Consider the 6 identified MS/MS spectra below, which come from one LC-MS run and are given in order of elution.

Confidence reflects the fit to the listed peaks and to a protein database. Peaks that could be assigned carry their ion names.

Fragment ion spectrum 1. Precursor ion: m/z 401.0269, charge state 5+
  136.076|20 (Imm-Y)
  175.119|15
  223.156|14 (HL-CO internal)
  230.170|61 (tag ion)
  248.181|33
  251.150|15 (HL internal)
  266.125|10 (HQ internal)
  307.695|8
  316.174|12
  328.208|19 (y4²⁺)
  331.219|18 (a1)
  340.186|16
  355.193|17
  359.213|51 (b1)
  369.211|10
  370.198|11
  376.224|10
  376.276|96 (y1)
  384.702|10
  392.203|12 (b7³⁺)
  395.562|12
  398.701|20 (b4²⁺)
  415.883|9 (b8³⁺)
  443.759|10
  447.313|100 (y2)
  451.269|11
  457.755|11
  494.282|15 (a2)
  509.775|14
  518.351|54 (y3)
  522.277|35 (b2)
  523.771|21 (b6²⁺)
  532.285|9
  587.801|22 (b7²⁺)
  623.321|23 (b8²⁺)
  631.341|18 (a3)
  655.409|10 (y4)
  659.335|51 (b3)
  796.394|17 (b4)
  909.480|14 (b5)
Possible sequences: {"[+229.1629]-EYHHLHQAVHAAK[+229.1629] isolated at M+2": 0.99}

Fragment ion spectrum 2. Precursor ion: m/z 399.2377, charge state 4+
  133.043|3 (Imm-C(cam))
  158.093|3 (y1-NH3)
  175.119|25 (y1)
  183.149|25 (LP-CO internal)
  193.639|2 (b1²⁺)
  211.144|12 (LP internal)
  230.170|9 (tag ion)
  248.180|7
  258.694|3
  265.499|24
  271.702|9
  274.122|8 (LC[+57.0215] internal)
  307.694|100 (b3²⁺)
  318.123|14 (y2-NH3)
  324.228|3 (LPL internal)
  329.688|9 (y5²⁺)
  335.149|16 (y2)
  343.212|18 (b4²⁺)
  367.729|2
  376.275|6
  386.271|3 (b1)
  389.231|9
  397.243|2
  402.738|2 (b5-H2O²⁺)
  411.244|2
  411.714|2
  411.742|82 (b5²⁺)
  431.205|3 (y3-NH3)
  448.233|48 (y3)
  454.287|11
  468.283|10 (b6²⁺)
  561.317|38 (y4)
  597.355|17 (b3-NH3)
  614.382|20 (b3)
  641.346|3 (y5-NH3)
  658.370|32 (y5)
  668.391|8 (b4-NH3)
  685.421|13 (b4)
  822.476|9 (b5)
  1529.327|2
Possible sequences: {"[+229.1629]-RLDAHLPLLC[+57.0215]R isolated at M+1": 0.99}

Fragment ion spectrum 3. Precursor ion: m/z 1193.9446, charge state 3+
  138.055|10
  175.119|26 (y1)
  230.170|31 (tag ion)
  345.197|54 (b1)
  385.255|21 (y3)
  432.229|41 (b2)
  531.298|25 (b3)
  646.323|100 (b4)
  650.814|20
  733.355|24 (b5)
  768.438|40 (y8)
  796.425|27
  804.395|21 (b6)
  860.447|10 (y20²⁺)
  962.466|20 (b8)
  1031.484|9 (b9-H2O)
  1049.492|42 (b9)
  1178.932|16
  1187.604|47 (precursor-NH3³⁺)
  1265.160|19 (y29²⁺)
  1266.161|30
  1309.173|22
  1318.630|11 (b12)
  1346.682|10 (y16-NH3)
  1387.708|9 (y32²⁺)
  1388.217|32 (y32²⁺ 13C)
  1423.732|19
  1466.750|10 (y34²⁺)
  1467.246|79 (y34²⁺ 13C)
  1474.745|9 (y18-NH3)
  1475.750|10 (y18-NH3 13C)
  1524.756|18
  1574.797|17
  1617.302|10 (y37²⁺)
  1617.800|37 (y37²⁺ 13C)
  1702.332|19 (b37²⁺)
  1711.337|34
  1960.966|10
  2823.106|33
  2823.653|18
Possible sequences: {"[+229.1629]-DSVDSAGTSPTAVLAAGEEVGAGGGPGGGRPGAGTPLR isolated at M+2": 0.90}

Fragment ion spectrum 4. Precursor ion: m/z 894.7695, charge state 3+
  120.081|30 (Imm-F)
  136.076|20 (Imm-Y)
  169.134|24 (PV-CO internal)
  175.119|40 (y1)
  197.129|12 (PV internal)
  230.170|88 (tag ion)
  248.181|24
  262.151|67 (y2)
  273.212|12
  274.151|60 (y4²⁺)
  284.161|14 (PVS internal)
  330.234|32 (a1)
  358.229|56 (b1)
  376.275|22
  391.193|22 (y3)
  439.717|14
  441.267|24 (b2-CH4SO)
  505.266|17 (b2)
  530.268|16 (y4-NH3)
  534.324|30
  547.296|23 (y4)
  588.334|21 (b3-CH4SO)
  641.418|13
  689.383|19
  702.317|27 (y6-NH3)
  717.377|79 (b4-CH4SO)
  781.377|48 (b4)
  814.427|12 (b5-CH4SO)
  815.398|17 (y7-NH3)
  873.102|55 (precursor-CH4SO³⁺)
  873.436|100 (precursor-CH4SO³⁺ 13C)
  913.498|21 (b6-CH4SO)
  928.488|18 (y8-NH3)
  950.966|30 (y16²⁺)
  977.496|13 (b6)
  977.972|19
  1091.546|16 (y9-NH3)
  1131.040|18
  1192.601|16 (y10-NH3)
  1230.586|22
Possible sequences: {"[+229.1629]-QM[+15.9949]FEPVSC[+57.0215]TFTYLLGDRESR isolated at M+1": 0.90}

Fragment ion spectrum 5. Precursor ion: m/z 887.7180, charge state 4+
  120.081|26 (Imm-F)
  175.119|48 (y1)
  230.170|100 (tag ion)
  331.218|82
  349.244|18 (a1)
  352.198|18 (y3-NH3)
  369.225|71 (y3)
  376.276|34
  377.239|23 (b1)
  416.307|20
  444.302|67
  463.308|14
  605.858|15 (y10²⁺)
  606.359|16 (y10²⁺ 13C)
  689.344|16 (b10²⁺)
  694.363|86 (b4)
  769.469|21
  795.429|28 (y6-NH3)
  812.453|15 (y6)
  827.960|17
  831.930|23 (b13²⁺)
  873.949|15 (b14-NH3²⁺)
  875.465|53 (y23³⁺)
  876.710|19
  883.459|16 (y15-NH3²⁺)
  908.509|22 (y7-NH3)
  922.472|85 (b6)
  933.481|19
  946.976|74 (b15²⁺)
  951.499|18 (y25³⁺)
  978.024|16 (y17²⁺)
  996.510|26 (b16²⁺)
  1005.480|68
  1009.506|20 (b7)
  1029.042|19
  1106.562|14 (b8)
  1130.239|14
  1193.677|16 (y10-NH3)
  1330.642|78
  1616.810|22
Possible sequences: {"[+229.1629]-FTTDLDSPRDLTATEVQSETALLTWRPPR isolated at M+2": 0.98}

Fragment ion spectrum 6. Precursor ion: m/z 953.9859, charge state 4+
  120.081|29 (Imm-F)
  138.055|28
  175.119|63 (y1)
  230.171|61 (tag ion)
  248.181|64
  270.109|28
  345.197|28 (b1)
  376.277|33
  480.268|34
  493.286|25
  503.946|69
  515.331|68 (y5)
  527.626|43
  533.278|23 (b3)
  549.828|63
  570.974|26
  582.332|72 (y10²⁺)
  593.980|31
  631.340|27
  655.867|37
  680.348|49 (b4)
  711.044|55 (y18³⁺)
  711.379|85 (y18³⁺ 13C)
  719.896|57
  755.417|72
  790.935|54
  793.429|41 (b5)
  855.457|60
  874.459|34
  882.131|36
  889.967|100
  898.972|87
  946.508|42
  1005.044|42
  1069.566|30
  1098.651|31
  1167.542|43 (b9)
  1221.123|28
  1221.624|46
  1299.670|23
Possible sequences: {"[+229.1629]-DTSFLGSDDIGNIDVREPELEDLTRYDVGAIR isolated at M+3": 0.85, "something unlisted": 0.15}

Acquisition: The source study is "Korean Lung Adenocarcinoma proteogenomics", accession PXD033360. Sample origin: Homo sapiens. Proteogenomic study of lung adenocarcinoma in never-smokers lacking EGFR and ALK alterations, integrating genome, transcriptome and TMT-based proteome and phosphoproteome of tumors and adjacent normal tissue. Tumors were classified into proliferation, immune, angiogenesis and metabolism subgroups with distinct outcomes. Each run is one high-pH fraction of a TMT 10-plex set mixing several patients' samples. Conditions of this sample: material: lung tissue; clinical group: never-smoker lung adenocarcinoma without EGFR or ALK alteration; extract: tryptic peptides, high-pH reversed-phase fraction, global proteome; fraction: 18. The peptides result from digestion with trypsin. Run on Q Exactive, fragmented with HCD.